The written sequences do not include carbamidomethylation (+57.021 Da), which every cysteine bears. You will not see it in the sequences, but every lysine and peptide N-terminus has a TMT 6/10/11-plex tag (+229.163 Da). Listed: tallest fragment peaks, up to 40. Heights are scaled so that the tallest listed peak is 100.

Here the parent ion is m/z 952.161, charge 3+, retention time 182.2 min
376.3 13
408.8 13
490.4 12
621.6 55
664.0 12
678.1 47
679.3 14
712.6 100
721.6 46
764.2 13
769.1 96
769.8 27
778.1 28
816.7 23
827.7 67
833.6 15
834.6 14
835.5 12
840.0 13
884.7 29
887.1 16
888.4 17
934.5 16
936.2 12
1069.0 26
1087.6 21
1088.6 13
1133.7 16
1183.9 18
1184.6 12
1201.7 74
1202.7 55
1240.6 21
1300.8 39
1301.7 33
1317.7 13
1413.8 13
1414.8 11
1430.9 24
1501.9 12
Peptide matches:
* SQYAHYFDLSLVNN[-17.0265]GVDETLK (0.65)
* SQYAHYFDLSLVN[-17.0265]NGVDETLK (0.05)
* none of these (0.30)
Too few site-determining ions to place the modification firmly.
Observed mass: 2853.461 Da
Matched peaks for the leading candidate: 376.3 [y1]; 834.6 [y5]; 1087.6 [y8]; 1201.7 [y9]; 1300.8 [y10]; 1413.8 [y11]; 408.8 [b5 2+]; 490.4 [b6 2+]; 621.6 [b8 2+]; 678.1 [b9 2+]; 721.6 [b10 2+]; 778.1 [b11 2+]; 827.7 [b12 2+]; 884.7 [b13 2+]; 1069.0 [b17 2+]; 1183.9 [b19 2+]; 1240.6 [b20 2+]; 1184.6 [y9-NH3]; 712.6 [b10-H2O 2+]; 769.1 [b11-H2O 2+]; 1202.7 [y9 M+1]; 1301.7 [y10 M+1]; 1414.8 [y11 M+1]

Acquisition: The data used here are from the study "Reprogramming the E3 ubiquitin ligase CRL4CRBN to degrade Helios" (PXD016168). Sample species: Homo sapiens. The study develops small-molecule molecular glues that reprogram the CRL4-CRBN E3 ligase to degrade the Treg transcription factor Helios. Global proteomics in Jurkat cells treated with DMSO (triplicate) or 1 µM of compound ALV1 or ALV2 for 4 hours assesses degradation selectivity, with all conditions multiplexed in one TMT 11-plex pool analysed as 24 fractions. Conditions of this sample: run type: fraction series; strain: Jurkat; material: cells; health: T-cell acute lymphoblastic leukemia cell line; time: 4 hours; tmt channels: vehicle (DMSO) x3, ALV1 1 µM, ALV2 1 µM; fraction: 15. enzyme=trypsin. MS instrument: Orbitrap Fusion Lumos | fragmentation: CID. Fragments were measured at unit resolution, so match them within 0.5 m/z.